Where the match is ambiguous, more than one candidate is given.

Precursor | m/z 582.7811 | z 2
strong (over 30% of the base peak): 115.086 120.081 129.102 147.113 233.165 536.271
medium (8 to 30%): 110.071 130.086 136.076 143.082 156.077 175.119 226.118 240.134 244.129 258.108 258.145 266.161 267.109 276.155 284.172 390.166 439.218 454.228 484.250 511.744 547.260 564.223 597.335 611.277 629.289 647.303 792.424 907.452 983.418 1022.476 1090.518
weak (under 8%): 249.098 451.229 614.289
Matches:
- AADDKQPYEK	99%
Calculated monoisotopic mass: 1163.5459 Da
Matched intensity: 59%
Source protein: High mobility group protein B1 (HMGB1, P09429)
Position in protein: 137-146
Precursor neutral mass: 1163.548 Da
Peaks accounted for:
- a2, 115.086
- y1-H2O, 129.102
- y1-NH3, 130.086
- imm. Y, 136.076
- b2, 143.082
- y1, 147.113
- int. QP, 226.118
- int. DK, 244.129
- b3, 258.108
- y2-H2O, 258.145
- y2, 276.155
- int. PYE, 390.166
- y3, 439.218
- y7^2+, 454.228
- y8^2+, 511.744
- y4, 536.271
- y9^2+, 547.260
- b6-H2O, 611.277
- b6, 629.289
- y5-NH3, 647.303
- y6, 792.424
- y7, 907.452
- y8, 1022.476

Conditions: The sample was taken from Homo sapiens. Sample conditions: clinical group: histologically normal; time: adult; material: testis; extract: SDS-PAGE gel protein fractionation; method: gel fractionation, LTQ Orbitrap Elite; fraction: 20. Fragmentation by HCD.